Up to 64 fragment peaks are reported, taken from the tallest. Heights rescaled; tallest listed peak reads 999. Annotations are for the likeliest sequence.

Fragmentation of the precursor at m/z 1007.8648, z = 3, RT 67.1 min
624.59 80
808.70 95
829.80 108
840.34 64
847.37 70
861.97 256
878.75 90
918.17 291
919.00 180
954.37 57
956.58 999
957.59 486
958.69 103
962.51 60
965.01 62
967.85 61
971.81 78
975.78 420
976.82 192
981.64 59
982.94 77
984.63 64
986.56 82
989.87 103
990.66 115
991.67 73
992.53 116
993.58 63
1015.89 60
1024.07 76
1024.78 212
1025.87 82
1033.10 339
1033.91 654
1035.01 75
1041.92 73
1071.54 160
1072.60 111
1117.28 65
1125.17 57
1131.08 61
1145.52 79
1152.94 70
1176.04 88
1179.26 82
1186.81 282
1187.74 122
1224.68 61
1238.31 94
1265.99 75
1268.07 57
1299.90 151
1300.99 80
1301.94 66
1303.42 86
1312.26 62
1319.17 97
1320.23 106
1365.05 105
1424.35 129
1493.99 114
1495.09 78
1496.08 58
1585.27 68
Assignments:
mz,ion
956.58,y8
1071.54,y9
1186.81,y10
1299.90,y11
1493.99,y13
808.70,b7
1024.78,b9
1152.94,b10
1265.99,b11
1365.05,b12
1585.27,b14
861.97,b15++
918.17,b16++
975.78,b17++
1033.10,b18++
1117.28,b20++
1238.31,b22++
878.75,y15++ or b8-NH3
957.59,y8 iso1
1025.87,b9 iso1
1072.60,y9 iso1
1187.74,y10 iso1
1300.99,y11 iso1
1495.09,y13 iso1
Best candidate: LNRPLTLSEKIVYGHLDDPANQEIER with an M+1 precursor (confidence 90%)
PTMs: none | Formula: C132H214N38O43 | Theoretical neutral mass: 3019.5727 Da | Intensity explained: 55% | Backbone bonds with an ion: 13 of 25 | From protein: Aconitate hydratase, mitochondrial (Aco2, Q99KI0) | Protein positions: 59-84 | Species: Mus musculus | Measured neutral mass: 3020.573 Da (M+1 peak) | Stretches of unproven order: L1-L7, S8-E9, P19-A20, N21-Q22, E23-R26

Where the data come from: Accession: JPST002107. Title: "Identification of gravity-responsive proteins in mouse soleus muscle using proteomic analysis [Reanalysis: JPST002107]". Species of origin: Mus musculus. enzyme=trypsin. MS2 spectra: CID, acquired on LTQ Orbitrap Elite. Fragment tolerance: 0.5 m/z.